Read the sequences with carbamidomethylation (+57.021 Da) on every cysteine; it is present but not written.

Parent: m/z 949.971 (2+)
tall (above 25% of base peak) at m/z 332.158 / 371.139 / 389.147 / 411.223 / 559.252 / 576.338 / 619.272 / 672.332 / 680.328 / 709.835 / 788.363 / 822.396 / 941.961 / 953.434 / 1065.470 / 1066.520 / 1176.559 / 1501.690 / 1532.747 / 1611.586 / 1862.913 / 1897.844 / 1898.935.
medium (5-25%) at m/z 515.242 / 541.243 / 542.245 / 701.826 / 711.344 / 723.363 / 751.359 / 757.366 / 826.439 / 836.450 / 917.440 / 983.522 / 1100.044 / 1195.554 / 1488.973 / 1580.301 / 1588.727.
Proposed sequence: FTTLLQELMAAFEAEGK [0.90]
Intensity explained: 30%; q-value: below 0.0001; Neutral mass: 1897.927 Da; Residues the ladder does not order: F1-L5, F12-K17
Identified fragments: 332.158 b3-H2O | 515.242 y5-H2O | 576.338 b5 | 680.328 y6 | 751.359 y7 | 822.396 y8 | 953.434 y9 | 1066.520 y10 | 1195.554 y11 | 1532.747 y14-NH3

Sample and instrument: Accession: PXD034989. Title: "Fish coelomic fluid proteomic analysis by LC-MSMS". Protease: trypsin. The experiment used timsTOF Pro as its mass spectrometer.